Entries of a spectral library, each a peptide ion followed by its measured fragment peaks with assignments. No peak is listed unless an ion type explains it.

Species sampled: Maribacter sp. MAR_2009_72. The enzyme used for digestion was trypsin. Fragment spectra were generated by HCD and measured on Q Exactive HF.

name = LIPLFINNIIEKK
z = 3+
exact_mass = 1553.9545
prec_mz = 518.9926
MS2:
m/z: 1231.740 | I: 5 = y10
m/z: 1118.662 | I: 20 = y9
m/z: 971.585 | I: 12 = y8
m/z: 858.504 | I: 15 = y7
m/z: 699.380 | I: 9 = internal PLFINN
m/z: 664.899 | I: 23 = y11 2+
m/z: 616.376 | I: 7 = y10 2+
m/z: 559.834 | I: 10 = y9 2+
m/z: 517.336 | I: 21 = y4
m/z: 471.294 | I: 5 = internal IPLF
m/z: 404.252 | I: 7 = y3
m/z: 386.239 | I: 4 = y3-H2O
m/z: 358.213 | I: 16 = internal PLF
m/z: 275.208 | I: 14 = y2
m/z: 227.176 | I: 15 = b2
m/z: 199.181 | I: 67 = a2
m/z: 147.113 | I: 22 = y1
m/z: 130.086 | I: 12 = y1-NH3
m/z: 129.102 | I: 35 = y1-H2O
m/z: 120.081 | I: 100 = Imm-F
$$$$
P(correct): 0.99

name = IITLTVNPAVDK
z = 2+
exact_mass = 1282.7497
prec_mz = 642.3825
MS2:
m/z: 1057.588 | I: 59 = y10
m/z: 956.543 | I: 23 = y9
m/z: 843.458 | I: 50 = y8
m/z: 742.412 | I: 22 = y7
m/z: 529.298 | I: 48 = y5
m/z: 511.285 | I: 7 = y5-H2O
m/z: 383.193 | I: 8 = internal PAVD
m/z: 328.223 | I: 21 = b3
m/z: 310.213 | I: 22 = b3-H2O
m/z: 283.140 | I: 8 = internal NPA
m/z: 262.139 | I: 8 = y2
m/z: 227.175 | I: 48 = b2
m/z: 199.181 | I: 100 = a2
m/z: 147.113 | I: 19 = y1
m/z: 130.086 | I: 8 = y1-NH3
m/z: 129.102 | I: 53 = y1-H2O
$$$$
P(correct): 0.99